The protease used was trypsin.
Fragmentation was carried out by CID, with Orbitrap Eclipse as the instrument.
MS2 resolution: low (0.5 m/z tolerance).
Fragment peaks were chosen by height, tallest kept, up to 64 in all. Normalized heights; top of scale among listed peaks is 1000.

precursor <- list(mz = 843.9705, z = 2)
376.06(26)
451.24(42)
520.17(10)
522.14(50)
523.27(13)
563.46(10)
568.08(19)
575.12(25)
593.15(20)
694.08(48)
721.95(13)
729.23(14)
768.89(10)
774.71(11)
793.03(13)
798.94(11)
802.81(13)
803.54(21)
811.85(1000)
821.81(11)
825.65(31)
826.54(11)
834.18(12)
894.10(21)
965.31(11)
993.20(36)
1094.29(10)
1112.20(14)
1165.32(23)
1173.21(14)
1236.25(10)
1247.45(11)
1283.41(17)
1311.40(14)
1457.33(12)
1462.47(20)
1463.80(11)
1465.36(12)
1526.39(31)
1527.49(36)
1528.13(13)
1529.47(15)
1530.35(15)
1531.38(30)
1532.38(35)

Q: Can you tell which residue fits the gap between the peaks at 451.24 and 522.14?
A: That is a gap of 70.90, so it matches alanine (A) (residue mass 71.04).

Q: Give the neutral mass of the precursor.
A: Using (m/z − 1.00728) × 2, the mass is 1685.926 Da.

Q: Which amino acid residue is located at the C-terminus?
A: It is lysine (K).

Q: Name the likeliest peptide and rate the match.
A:
1) [TMTpro]-AAQM[Oxidation]AAETAAK[TMTpro] | 99%

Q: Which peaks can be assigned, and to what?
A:
  376.06 b(1)
  451.24 y(1)
  522.14 y(2)
  523.27 y(2) iso1
  593.15 y(3)
  993.20 b(7)
  1165.32 b(9)